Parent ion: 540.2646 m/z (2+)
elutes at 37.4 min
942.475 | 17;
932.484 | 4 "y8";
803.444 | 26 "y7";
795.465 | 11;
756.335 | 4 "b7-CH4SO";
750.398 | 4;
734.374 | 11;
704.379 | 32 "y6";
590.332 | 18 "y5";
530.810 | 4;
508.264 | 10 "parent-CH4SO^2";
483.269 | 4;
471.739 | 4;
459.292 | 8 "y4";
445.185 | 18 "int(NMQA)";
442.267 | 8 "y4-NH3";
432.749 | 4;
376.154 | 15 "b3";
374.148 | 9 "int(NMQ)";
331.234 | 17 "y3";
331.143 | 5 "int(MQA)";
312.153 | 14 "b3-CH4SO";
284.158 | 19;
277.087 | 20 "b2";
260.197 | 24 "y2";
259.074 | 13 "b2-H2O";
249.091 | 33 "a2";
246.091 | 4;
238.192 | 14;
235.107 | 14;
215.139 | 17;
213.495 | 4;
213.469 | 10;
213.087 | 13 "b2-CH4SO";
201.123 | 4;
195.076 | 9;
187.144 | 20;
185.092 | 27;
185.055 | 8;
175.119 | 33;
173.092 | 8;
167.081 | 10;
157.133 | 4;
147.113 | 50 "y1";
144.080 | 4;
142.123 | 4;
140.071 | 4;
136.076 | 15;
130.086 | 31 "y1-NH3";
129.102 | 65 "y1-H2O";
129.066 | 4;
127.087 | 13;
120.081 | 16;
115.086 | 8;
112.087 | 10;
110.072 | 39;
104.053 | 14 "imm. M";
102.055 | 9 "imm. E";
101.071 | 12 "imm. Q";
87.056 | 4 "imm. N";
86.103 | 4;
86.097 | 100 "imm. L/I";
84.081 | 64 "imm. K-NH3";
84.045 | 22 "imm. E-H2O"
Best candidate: M[+15.9949]EVNMQALK, probability 99%
Mods: oxidation on M1
Chemical formula: C44H78N12O15S2
Mass error: -0.4 ppm
Intensity explained: 63%
Bonds covered: 8 of 8
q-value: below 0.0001
From protein: Myosin motor domain-containing protein (DPMN_026642, A0A9D4RDQ0)
Observed mass: 1078.515 Da
Stretches of unproven order: none

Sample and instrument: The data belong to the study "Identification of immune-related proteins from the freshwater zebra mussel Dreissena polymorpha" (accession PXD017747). Species of origin: Dreissena polymorpha. The proteins were cleaved with trypsin. Note that the instrument was Q Exactive HF.